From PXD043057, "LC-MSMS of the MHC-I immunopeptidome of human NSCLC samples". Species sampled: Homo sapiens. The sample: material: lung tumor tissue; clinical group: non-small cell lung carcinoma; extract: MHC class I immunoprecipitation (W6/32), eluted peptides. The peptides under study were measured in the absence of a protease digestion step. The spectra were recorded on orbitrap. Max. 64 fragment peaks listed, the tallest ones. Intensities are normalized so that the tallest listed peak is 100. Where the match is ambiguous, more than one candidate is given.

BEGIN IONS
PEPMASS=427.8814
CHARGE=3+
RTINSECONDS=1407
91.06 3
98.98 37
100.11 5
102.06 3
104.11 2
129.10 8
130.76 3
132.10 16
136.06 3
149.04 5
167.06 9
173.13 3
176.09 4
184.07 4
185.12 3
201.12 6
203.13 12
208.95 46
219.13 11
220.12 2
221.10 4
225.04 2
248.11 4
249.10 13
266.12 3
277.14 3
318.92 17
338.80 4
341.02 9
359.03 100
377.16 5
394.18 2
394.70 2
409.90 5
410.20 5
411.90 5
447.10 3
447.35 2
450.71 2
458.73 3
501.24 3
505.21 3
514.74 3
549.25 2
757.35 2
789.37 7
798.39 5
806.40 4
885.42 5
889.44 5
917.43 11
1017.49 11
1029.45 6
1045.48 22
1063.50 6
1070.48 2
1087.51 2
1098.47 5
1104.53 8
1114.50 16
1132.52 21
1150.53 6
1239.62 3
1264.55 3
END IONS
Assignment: QHQQQRQESL [99%]
Formula: C51H84N20O19 | Theoretical neutral mass: 1280.6222 Da | Error: +0.2 ppm | Cleavages seen: 5 of 9 | From protein: Ena/VASP-like protein (EVL, Q9UI08) | Protein's organism: Homo sapiens | Neutral mass: 1280.622 Da | Order taken from the database: Q1-H2, Q4-R6, Q7-E8
Peak assignments:
102.06  immonium E
132.10  y1
201.12  y2-H2O
219.13  y2
248.11  b2-H2O
249.10  b2-NH3
266.12  b2
377.16  b3-NH3
394.18  b3
394.70  b6-H2O^2+
458.73  b7-H2O^2+
501.24  internal-RQES
505.21  b4-NH3
789.37  b6-NH3
806.40  b6
917.43  b7-NH3
1063.50  b8
1132.52  b9-H2O
1150.53  b9